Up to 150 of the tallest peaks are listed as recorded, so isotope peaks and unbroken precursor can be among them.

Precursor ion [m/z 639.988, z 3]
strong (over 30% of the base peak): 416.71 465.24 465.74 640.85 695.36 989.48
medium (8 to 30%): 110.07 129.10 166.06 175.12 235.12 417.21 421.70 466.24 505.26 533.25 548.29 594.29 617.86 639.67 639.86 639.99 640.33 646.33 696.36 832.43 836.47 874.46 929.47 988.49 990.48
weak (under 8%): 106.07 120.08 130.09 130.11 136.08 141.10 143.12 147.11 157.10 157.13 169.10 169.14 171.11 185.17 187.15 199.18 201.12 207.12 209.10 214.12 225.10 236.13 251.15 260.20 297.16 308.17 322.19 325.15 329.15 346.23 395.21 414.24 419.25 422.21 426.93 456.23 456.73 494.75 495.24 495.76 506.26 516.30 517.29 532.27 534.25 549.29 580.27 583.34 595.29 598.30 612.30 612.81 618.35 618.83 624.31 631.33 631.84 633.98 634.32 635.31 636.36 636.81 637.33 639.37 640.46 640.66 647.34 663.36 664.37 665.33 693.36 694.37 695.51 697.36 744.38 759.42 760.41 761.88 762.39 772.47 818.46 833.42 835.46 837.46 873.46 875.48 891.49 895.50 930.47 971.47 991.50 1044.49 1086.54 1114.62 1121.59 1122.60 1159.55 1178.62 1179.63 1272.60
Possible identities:
* [Gln->pyro-Glu]-QNVAHLLDDPHFELMR (prob. 99%)
Chemical formula: C85H128N24O25S
Explained intensity: 62%
Backbone bonds with an ion: 12 of 15
From protein: UDP-glucuronate decarboxylase (C3Y92_03565, A0A4P6HMN3)
Residues: 43-58
Order not shown by the fragments: Q1-V3, L14-M15
Ion assignments: 465.24 y(7)^2, 695.36 y(5), 989.48 b(9), 416.71 y(6)^2, 465.74 y(7)^2+i, 235.12 internal PH, 110.07 imm H, 533.25 b(5), 990.48 b(9)+i, 417.21 y(6)^2+i, 696.36 y(5)+i, 548.29 y(4), 466.24 y(7)^2+2i, 646.33 b(6), 929.47 y(7), 175.12 y(1), 832.43 y(6), 874.46 b(8), 505.26 a(5), 456.23 y(7)-H2O^2, 120.08 imm F, 207.12 internal PH-CO, 647.34 b(6)+i, 419.25 y(3), 693.36 y(11)^2, 251.15 internal HL, 143.12 internal VA-CO, 636.81 y(10)^2, 759.42 b(7), 325.15 b(3), 761.88 y(12)^2, 209.10 internal AH, 171.11 internal VA, 456.73 y(7)-H2O^2+i, 549.29 y(4)+i, 930.47 y(7)+i, 534.25 b(5)+i, 1272.60 y(10), 634.32 p-H2O^3+i, 308.17 internal VAH, 1086.54 b(10), 297.16 a(3), 1044.49 y(8), 624.31 internal PHFEL, 697.36 y(5)+2i, 971.47 b(9)-H2O, 322.19 internal AHL, 633.98 p-H2O^3, 495.24 b(9)^2, 580.27 y(9)^2, 236.13 internal PH+i, 214.12 internal NV, 612.30 b(11)^2, 506.26 a(5)+i

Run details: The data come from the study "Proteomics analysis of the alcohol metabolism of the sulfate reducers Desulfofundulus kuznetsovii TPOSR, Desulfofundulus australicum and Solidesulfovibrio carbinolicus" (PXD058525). Conditions of this sample: material: cells; genotype: wild type; treatment: electron donor: methanol; dose: 20 mM; medium: sulfate basal medium with cobalt and vitamin B12; time: mid-exponential phase. Proteins were digested with trypsin. Spectra from Orbitrap Exploris 480, fragmentation method HCD.